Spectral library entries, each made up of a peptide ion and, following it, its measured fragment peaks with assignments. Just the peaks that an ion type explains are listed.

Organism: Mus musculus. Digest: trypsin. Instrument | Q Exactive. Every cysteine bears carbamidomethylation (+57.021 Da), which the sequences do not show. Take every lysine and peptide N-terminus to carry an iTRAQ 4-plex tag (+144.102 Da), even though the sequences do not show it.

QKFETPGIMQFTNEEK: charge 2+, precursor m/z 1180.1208
145.109	699	intact tag
273.169	190	b1
291.214	999	y1
402.247	190	y2-H2O
420.256	464	y2
517.372	303	a2
527.265	199	int. PGIMQ
531.289	317	y3-H2O
545.364	647	b2
549.298	203	y3
663.345	484	y4
664.438	405	a3
692.434	373	b3
764.387	371	y5
793.482	224	a4
821.476	609	b4
904.515	277	b5-H2O
911.468	276	y6
922.523	239	b5
1076.601	227	b7
Match probability: 0.99

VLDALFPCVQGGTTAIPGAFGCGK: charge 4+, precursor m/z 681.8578
120.081	728	F immonium
127.087	56	int. PG-CO
133.043	61	C(cam) immonium
145.108	195	intact tag
155.081	260	int. PG
226.119	310	int. PGA
230.096	111	int. PC-CO
244.178	74	b1
258.091	168	int. PC
291.215	722	y1
348.236	305	y2
357.158	105	int. PCV
357.262	75	b2
373.186	63	int. PGAF
469.238	467	y8++
472.289	422	b3
485.218	147	int. PCVQ
508.267	223	y3
543.326	874	b4
565.288	584	y4
628.415	138	a5
656.410	999	b5
712.357	351	y5
775.482	124	a6
803.478	611	b6
840.416	323	y7
937.469	872	y8
Match probability: 0.99